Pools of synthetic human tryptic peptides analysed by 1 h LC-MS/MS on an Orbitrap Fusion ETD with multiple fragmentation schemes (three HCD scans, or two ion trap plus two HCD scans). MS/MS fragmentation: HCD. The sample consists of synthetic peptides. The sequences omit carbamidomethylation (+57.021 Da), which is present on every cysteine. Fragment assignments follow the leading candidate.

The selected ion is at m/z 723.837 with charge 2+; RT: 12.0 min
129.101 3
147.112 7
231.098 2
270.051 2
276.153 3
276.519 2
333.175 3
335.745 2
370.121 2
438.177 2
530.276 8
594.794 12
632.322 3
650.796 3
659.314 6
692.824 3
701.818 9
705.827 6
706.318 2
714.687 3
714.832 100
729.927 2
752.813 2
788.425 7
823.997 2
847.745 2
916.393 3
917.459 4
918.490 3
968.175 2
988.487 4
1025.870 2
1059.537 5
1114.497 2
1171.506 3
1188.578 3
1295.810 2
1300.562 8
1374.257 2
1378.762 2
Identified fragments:
147.112 → y1 +K
276.153 → y2 +E
333.175 → y3 +G
632.322 → y6 +TPT
788.425 → y7 +R
917.459 → y8 +E
988.487 → y9 +A
1059.537 → y10 +A
530.276 → y10(2+)
1188.578 → y11 +E
594.794 → y11(2+)
659.314 → y12(2+) +E
916.393 → b8
1114.497 → b10 +PT
1171.506 → b11 +G
1300.562 → b12 +E
129.101 → y1-H2O
650.796 → y12-NH3(2+)
370.121 → b3-H2O
231.098 → a2
714.832 → prec-H2O(2+)
Sequence: EEEAAERTPTGEK
Posterior probability: 99%
Not ruled out: none
Molecular formula: C58H95N17O26
Observed mass: 1445.659 Da
Order not shown by the fragments: P9-T10